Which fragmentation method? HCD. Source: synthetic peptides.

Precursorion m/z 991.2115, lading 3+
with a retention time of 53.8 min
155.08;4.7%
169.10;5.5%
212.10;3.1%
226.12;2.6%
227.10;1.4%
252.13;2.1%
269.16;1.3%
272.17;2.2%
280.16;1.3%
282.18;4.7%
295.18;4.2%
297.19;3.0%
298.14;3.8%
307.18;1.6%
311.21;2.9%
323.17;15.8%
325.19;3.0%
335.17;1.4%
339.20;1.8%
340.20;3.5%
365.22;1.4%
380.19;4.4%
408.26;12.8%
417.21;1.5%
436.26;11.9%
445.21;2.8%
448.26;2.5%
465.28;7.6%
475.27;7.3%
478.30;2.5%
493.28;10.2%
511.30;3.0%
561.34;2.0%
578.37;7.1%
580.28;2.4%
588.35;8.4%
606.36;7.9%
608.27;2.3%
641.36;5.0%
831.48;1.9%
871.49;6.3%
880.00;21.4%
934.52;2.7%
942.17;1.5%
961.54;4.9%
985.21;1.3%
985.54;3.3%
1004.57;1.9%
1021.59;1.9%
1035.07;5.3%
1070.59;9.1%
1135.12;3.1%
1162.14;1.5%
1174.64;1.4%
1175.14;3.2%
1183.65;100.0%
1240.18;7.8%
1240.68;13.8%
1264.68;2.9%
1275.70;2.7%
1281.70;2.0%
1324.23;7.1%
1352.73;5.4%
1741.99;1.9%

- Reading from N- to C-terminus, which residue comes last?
  R (arginine).

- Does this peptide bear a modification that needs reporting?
  Modifications to report: none.

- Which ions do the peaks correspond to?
  1183.65	y22(2+)
880.00	y17(2+)
323.17	int PGPA
1240.68	y23(2+) isotope
436.26	int PGPAL
493.28	b6
1070.59	y20(2+)
588.35	b7-H2O
606.36	b7
1240.18	y23(2+)
465.28	a6
475.27	b6-H2O
1324.23	y25(2+)
578.37	a7
871.49	y17-NH3(2+)
169.10	int PA
1352.73	y26(2+)
1035.07	y19(2+)
641.36	y12(2+)
961.54	y18(2+)
282.18	int PAL
155.08	int GP
380.19	int PGPAG
298.14	int PEA
985.54	precursor-NH3(3+)
1175.14	y22-NH3(2+)
1135.12	y21(2+)
212.10	int GPG
325.19	b4
511.30	y10(2+)
297.19	a4
1264.68	y12-NH3
445.21	int PEAF
1275.70	y24(2+)
226.12	int GPA
478.30	int PPLGL
608.27	int PEAFY
272.17	y2
252.13	int PGP
1281.70	y12
1741.99	y17-NH3
1021.59	y10
831.48	y16(2+)
1004.57	y10-NH3
339.20	int GPAL
307.18	b4-H2O
227.10	int PE
1174.64	y22-H2O(2+)
365.22	int PPLG
985.21	precursor-H2O(3+)

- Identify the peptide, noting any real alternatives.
  LGPGPALPEAFYPPLGLPYPGPAGTRLPR
Conf.: 0.99
Could also be: none found